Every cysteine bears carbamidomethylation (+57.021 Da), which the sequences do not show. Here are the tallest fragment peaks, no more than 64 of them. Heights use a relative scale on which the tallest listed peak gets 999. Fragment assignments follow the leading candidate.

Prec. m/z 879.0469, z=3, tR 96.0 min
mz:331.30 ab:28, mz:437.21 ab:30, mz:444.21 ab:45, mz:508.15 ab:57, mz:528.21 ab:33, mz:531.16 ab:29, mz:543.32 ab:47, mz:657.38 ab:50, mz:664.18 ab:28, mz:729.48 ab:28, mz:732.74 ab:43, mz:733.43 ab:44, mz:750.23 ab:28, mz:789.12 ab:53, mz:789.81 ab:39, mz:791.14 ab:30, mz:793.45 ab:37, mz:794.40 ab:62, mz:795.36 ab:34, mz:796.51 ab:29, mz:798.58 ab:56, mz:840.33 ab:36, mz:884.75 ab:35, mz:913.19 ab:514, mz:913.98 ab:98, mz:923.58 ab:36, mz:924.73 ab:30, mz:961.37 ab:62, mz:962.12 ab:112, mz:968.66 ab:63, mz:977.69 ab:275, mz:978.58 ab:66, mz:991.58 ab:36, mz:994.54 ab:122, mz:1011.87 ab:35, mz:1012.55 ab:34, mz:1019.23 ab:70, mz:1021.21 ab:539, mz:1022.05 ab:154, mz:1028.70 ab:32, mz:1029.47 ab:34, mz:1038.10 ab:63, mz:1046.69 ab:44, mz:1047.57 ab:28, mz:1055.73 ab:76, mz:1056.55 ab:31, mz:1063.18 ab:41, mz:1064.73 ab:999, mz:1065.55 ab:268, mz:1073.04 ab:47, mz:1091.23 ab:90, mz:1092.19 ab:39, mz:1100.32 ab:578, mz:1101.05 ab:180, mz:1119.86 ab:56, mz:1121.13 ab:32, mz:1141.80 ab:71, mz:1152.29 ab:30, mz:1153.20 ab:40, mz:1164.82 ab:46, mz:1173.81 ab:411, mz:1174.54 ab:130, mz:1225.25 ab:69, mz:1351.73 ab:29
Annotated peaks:
y3+ 331.30
y5+ 543.32
y6+ 657.38
y7+ 794.40
y8+ 923.58
y9+ 994.54
y12+ 1351.73
y17++ 913.19
y18++ 977.69
y19++ 1021.21
y20++ 1064.73
y21++ 1100.32
y22++ 1173.81
b4+ 437.21
b5+ 508.15
y21-H2O++ 1091.23
y7+ 13C 795.36
Best hit: AAM(ox)M(ox)ASSEGGMDIEEVAEHNPDAIK
Probability correct: 99%
Mods: oxidation on M3 and oxidation on M4; Elemental formula: C106H171N29O43S3; Calculated mass: 2634.1248 Da; Matched intensity: 59%; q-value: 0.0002; From protein: Succinate--CoA ligase [ADP-forming] subunit beta (sucC, Q6MGW1); Protein positions: 121-145; Measured neutral mass: 2634.119 Da; Residues the ladder does not order: A1-M3, G9-I13, E14-V16, P21-D22, A23-K25

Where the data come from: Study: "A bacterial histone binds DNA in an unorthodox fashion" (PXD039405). The digest was prepared with trypsin. Ions fragmented via CID. The fragment scans are low resolution (about ±0.5 m/z).